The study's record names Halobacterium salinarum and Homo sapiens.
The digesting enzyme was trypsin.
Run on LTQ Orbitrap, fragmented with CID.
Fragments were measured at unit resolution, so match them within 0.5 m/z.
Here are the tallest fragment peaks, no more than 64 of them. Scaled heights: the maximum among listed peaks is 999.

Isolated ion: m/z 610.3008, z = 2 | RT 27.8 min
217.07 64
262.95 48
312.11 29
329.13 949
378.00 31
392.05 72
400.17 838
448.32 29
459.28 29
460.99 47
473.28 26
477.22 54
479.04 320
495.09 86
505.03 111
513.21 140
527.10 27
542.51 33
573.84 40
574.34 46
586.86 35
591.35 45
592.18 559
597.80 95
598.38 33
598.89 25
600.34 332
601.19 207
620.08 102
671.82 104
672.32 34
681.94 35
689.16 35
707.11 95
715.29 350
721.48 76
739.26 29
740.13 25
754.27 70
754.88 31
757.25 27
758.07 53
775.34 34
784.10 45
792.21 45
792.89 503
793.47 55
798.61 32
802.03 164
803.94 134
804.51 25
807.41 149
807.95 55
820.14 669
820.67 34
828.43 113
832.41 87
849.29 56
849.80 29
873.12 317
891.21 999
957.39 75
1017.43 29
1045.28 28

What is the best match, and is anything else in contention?
FDELDSLAPGR 0.99

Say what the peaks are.
b2 = 262.95, y3-NH3 = 312.11, y3 = 329.13, b3 = 392.05, y4 = 400.17, a4 = 477.22, y9(2+) = 479.04, b4 = 505.03, y5 = 513.21, y6 = 600.34, b5 = 620.08, b6-H2O = 689.16, b6 = 707.11, y7 = 715.29, b7 = 820.14, y8 = 828.43, b8 = 891.21, y9 = 957.39, a10 = 1017.43, b10 = 1045.28

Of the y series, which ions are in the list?
y3, y4, y5, y6, y7, y8 and y9.